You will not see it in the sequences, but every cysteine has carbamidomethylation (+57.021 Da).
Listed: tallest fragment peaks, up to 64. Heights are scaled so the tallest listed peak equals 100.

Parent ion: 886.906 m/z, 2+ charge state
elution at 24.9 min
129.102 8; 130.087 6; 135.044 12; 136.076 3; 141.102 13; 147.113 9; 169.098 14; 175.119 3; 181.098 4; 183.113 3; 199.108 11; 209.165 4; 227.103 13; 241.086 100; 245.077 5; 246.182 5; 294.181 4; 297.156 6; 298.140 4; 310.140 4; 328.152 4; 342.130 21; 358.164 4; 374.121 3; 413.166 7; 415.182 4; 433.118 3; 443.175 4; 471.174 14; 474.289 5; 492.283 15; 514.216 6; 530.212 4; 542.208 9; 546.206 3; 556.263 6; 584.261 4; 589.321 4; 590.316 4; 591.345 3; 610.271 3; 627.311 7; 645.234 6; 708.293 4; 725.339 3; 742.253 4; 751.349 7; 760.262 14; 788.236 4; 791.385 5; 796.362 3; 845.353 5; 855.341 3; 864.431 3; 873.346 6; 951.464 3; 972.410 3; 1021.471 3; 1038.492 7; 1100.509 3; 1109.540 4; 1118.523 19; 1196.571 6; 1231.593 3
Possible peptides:
1. APEDELPTESDDDLVK | 99%
Mods: none; Theoretical neutral mass: 1771.8000 Da; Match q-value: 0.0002; Protein match: Bud site selection protein 3 (BUD3, P25558); Residues: 248-263; Species: Saccharomyces cerevisiae; Precursor neutral mass: 1771.797 Da; Order not fixed by the main ion series: A1-P2, T8-E9, S10-D11, D13-L14
Peaks accounted for: y1+ (147.113), y2+ (246.182), y4+ (474.289), y5+ (589.321), y7+ (791.385), y9+ (1021.471), y10+ (1118.523), b2+ (169.098), b3+ (298.140), b4+ (413.166), b5+ (542.208), y1-H2O+ (129.102), y1-NH3+ (130.087), y10-H2O+ (1100.509), a2+ (141.102), a5+ (514.216), PTE-H2O internal (310.140), PTE internal (328.152), PED internal (342.130), DEL internal (358.164), EDE internal (374.121), PTES internal (415.182), SDDD internal (433.118), PEDE internal (471.174), PTESD internal (530.212), PEDEL internal (584.261), PTESDD internal (645.234)

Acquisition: Source species: Saccharomyces cerevisiae. Conditions of this sample: strain: BY4741; material: anti-HA immunoprecipitate of cell lysate; genotype: rub1 deletion expressing HA-tagged P. falciparum NEDD8; treatment: anti-HA immunoprecipitation; medium: YPD; extract: in-gel tryptic digest. Digestion protease: trypsin. MS2 spectra: HCD, acquired on Q Exactive HF.